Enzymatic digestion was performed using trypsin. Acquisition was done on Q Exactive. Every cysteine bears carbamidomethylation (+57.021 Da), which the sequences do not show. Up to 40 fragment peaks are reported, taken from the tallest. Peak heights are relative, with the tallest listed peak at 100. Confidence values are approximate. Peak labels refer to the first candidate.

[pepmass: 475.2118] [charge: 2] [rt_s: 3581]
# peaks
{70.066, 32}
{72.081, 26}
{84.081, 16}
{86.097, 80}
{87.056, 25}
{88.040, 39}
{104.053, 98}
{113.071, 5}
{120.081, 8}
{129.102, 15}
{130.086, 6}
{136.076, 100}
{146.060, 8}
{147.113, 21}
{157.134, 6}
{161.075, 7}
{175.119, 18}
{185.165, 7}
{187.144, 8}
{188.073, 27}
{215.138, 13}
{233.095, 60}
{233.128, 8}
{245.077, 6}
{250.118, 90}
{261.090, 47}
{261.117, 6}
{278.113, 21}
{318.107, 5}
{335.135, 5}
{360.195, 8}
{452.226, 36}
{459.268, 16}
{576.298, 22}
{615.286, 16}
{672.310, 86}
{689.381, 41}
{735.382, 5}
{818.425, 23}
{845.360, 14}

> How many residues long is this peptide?
Peptide length = 8 residues.

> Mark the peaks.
{"y1": 175.119, "y4": 452.226, "y5": 615.286, "y6": 672.310, "b2": 278.113, "b3": 335.135, "b3-NH3": 318.107, "a1": 87.056, "a2": 250.118, "Y immonium": 136.076}

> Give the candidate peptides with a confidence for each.
NYGYGGYR
Estimated probability: 95%